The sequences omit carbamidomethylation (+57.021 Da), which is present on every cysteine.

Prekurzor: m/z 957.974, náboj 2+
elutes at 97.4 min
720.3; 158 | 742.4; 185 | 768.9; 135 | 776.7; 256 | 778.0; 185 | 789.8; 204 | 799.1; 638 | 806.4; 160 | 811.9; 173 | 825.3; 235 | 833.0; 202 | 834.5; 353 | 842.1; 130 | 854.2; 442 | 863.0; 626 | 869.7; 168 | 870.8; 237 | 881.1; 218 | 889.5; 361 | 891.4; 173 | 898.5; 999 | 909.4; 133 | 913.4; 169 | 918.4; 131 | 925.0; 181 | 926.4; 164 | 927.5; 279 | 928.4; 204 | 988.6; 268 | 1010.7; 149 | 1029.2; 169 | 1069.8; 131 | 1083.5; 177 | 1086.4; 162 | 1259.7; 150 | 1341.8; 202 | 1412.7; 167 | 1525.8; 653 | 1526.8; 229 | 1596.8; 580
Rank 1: DSPNEISAIREEALAAGAT [almost certain, 99%]
Mods: none | Elemental formula: C79H131N23O32 | Calculated mass: 1913.9330 Da | Matched intensity: 52% | Bond coverage: 9 of 18 | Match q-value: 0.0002 | Protein match: C-1-tetrahydrofolate synthase, cytoplasmic (SPBC839.16, Q8WZJ7) | Protein positions: 764-782 | Neutral mass: 1913.933 Da | Order taken from the database: D1-I6, S7-I9, E11-A13
Fragment ions:
799.1 b15^2
834.5 b16^2
863.0 b17^2
898.5 b18^2
909.4 b9-H2O
927.5 b9
928.4 b9+i
988.6 y10
1083.5 b10
1259.7 y13
1412.7 b13
1525.8 b14
1526.8 b14+i
1596.8 b15

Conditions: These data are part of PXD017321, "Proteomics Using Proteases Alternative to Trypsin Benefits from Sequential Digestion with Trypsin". Species sampled: Schizosaccharomyces pombe OY26. Sample conditions: strain: oy26; material: whole cell lysate; extract: in-gel digest with AspN. Protease for the digest: Asp-N. Acquisition details: instrument LTQ Orbitrap Elite, fragmentation CID. Fragment tolerance: 0.5 m/z.